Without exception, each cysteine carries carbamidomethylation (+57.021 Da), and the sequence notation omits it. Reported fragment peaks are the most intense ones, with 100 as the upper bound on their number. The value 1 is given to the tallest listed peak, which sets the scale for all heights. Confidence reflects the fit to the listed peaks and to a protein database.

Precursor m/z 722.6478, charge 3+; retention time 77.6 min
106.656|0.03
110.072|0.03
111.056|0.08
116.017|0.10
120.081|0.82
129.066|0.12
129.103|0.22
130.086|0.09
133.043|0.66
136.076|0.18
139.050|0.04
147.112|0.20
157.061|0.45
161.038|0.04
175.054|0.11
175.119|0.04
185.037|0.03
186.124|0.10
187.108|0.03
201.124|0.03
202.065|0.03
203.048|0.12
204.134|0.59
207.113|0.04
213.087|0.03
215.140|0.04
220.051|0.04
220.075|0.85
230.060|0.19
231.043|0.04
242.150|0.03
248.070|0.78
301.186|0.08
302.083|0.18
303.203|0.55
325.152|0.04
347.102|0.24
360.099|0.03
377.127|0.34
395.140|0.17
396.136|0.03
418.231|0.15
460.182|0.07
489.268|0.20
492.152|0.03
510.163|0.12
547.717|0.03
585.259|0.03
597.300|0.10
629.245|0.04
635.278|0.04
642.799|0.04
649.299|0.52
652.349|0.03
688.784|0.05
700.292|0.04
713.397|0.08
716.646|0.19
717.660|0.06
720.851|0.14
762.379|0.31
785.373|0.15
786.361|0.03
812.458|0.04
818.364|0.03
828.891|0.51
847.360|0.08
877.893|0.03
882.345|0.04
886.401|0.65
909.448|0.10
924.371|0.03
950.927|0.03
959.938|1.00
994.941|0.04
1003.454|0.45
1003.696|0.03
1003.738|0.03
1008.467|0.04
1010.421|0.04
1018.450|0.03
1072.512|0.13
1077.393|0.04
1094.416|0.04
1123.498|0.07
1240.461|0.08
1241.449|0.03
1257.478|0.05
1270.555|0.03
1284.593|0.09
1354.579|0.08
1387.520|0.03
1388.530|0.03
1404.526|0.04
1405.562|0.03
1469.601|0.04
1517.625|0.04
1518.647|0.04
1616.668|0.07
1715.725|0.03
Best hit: CSFDSERPDYFLCADVGK (very strong, 99%)
Modifications: only the fixed ones | Elemental formula: C93H136N24O32S2 | Precursor error: +1.0 ppm | Backbone bonds with an ion: 16 of 17 | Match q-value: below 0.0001 | Precursor neutral mass: 2164.922 Da | Residues whose order the peaks leave open: P8-D9
Ion assignments: 120.081 -> imm F, 129.103 -> y(1)-H2O, 130.086 -> y(1)-NH3, 133.043 -> a(1), 136.076 -> imm Y, 147.112 -> y(1), 186.124 -> y(2)-H2O, 187.108 -> y(2)-NH3, 204.134 -> y(2), 213.087 -> internal PD, 220.075 -> a(2), 230.060 -> b(2)-H2O, 248.070 -> b(2), 303.203 -> y(3), 325.152 -> y(6)^2+, 347.102 -> internal CAD, 377.127 -> b(3)-H2O, 395.140 -> b(3), 418.231 -> y(4), 460.182 -> internal LCAD, 489.268 -> y(5), 492.152 -> b(4)-H2O, 510.163 -> b(4), 547.717 -> b(9)^2+, 585.259 -> y(10)-H2O^2+, 629.245 -> b(10)^2+, 642.799 -> y(11)^2+, 649.299 -> y(6), 716.646 -> prec-H2O^3+, 720.851 -> y(12)^2+, 762.379 -> y(7), 785.373 -> y(13)^2+, 828.891 -> y(14)^2+, 877.893 -> y(15)-NH3^2+, 882.345 -> b(7), 886.401 -> y(15)^2+, 909.448 -> y(8), 950.927 -> y(16)-H2O^2+, 959.938 -> y(16)^2+, 994.941 -> y(17)-NH3^2+, 1003.454 -> y(17)^2+, 1010.421 -> b(17)^2+, 1072.512 -> y(9), 1077.393 -> b(9)-NH3, 1094.416 -> b(9), 1240.461 -> b(10)-NH3, 1257.478 -> b(10), 1284.593 -> y(11), 1387.520 -> b(11)-NH3, 1388.530 -> b(11)-NH3 iso1, 1517.625 -> b(12)

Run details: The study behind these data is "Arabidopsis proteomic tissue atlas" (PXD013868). The origin of the sample is Arabidopsis thaliana. Sample conditions: strain: Columbia-0; genotype: wild type. Digest: trypsin. Spectra from Q Exactive HF, fragmentation method HCD.